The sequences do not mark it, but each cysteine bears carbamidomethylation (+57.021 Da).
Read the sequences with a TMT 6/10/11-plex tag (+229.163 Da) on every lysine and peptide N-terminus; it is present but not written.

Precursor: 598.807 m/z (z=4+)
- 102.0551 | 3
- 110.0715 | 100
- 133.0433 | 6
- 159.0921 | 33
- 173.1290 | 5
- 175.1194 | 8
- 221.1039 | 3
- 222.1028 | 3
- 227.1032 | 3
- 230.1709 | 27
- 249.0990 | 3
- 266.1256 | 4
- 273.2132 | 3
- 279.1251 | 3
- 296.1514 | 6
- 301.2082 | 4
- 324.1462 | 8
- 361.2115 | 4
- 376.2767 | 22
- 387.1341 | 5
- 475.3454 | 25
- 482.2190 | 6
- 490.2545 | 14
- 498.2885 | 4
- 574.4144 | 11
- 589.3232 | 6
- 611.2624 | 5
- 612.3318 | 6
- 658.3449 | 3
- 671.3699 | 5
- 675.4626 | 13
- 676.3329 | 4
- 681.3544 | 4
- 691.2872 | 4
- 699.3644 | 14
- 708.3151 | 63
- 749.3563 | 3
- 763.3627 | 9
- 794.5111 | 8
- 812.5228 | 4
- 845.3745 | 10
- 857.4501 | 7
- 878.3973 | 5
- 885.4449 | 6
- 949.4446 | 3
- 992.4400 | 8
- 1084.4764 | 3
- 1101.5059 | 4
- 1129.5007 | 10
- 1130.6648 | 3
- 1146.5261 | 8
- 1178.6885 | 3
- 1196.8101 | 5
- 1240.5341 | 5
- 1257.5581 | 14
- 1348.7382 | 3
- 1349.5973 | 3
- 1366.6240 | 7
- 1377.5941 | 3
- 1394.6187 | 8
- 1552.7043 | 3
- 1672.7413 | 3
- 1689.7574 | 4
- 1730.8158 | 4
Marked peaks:
- 376.28: y1 +K
- 475.35: y2 +V
- 574.41: y3 +V
- 675.46: y4 +T
- 812.52: y5 +H
- 361.21: b1 +M
- 490.25: b2 +E
- 589.32: b3 +V
- 749.36: b4 +C
- 878.40: b5 +E
- 992.44: b6 +N
- 1129.50: b7 +H
- 1257.56: b8 +Q
- 1394.62: b9 +H
- 794.51: y5-H2O
- 1240.53: b8-NH3
- 1377.59: b9-NH3
- 1101.51: a7
- 1366.62: a9
- 266.13: internal HQ
- 296.15: internal HW-CO
- 324.15: internal HW
- 102.06: imm(E)
- 110.07: imm(H)
- 133.04: imm(C(cam))
- 159.09: imm(W)
- 230.17: intact tag
Interpretation: MEVCENHQHWHTVVK, 99%
Calculated monoisotopic mass: 2391.1982 Da | From protein: Amyloid beta precursor like protein 2 (APLP2, Q06481) | Organism: Homo sapiens | Residues the ladder does not order: none

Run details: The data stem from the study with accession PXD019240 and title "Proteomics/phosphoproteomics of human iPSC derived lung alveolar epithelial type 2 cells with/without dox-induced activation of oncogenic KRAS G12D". The sample was prepared from Homo sapiens. Conditions of this sample: strain: iPSC line with NKX2-1 GFP and SFTPC tdTomato reporters; material: iPSC-derived alveolar epithelial type 2 cells; genotype: doxycycline-inducible KRAS G12D in AAVS1; extract: whole proteome; tmt mix: doxycycline vs vehicle. The protease used was trypsin. For these measurements the instrument was Q Exactive HF-X. Where isotope peaks gave a fragment's charge, it was converted to its singly charged m/z.